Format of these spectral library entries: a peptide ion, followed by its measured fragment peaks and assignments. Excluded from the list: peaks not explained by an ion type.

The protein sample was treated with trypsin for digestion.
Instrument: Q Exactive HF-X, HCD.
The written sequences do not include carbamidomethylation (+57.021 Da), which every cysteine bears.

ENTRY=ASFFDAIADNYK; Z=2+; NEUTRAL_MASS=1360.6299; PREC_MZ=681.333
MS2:
120.083   999 (immonium F) | 129.104   48 (y1-H2O) | 131.083   45 (a2) | 136.078   57 (immonium Y) | 147.115   47 (y1)
159.079   53 (b2) | 185.131   25 (internal-AI) | 207.116   71 (internal-SF-CO) | 235.111   59 (internal-SF) | 263.106   39 (internal-FD)
267.153   153 (internal-FF-CO) | 288.138   291 (b3-H2O) | 295.148   42 (internal-FF) | 300.159   29 (internal-DAI) | 301.120   30 (internal-ADN)
306.149   70 (b3) | 310.181   50 (y2) | 334.144   48 (internal-FDA) | 410.178   74 (internal-FFD) | 424.225   109 (y3)
481.217   24 (internal-FFDA) | 522.226   27 (y4-NH3) | 539.253   99 (y4) | 550.235   38 (b5-H2O) | 610.292   286 (y5)
723.378   182 (y6) | 794.416   170 (y7) | 909.443   298 (y8) | 1056.515   181 (y9) | 1203.584   31 (y10)
Posterior probability: 99%